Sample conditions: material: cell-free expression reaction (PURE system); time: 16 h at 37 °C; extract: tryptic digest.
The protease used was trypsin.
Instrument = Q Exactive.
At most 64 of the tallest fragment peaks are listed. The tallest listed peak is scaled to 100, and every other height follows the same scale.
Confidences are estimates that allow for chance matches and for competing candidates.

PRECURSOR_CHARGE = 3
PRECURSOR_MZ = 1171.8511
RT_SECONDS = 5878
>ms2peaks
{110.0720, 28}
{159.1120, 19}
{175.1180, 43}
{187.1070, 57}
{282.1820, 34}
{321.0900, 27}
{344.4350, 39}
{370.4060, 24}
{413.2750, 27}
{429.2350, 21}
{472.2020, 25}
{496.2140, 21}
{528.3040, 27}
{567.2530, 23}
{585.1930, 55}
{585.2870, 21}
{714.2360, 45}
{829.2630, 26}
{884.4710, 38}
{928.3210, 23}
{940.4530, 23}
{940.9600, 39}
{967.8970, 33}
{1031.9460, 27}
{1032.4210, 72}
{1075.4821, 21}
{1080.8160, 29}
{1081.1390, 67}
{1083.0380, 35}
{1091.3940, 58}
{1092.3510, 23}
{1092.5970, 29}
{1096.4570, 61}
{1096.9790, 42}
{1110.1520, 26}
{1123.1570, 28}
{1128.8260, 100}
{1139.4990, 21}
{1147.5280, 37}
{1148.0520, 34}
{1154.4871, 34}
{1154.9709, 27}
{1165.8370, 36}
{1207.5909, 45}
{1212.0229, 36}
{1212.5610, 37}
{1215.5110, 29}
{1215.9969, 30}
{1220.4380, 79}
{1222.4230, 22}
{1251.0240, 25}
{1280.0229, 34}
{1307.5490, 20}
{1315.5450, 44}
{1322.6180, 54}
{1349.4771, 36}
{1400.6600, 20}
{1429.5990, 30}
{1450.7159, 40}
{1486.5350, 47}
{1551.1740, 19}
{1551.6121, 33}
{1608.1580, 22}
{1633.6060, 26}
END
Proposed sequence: VSILDENIAHDDKPGLYFHEEYVDMC[Glutathione]R 0.90
Mods: glutathionylation on C26 | Formula: C151H225N39O52S3 | Bond coverage: 17 of 26 | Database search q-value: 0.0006 | Precursor neutral mass: 3512.531 Da | Stretches of unproven order: V1-S2, E6-I8, H10-D11, P14-Y17, M25-C26
Peak labels:
y1: 175.12
y3: 714.24
y4: 829.26
y5: 928.32
y6: 1091.39
y7: 1220.44
y8: 1349.48
y9: 1486.54
y10: 1633.61
y14^2: 1032.42
y15^2: 1096.46
y18^2: 1280.02
y19^2: 1315.55
b2: 187.11
b4: 413.28
b5: 528.30
b8: 884.47
b11: 1207.59
b12: 1322.62
b13: 1450.72
b17^2: 940.96
b19^2: 1083.04
b24^2: 1400.66
b3-18: 282.18
a2: 159.11
p-18^3: 1165.84
internal SILD: 429.24
internal LDEN: 472.20
internal HDDK: 496.21
imm. H: 110.07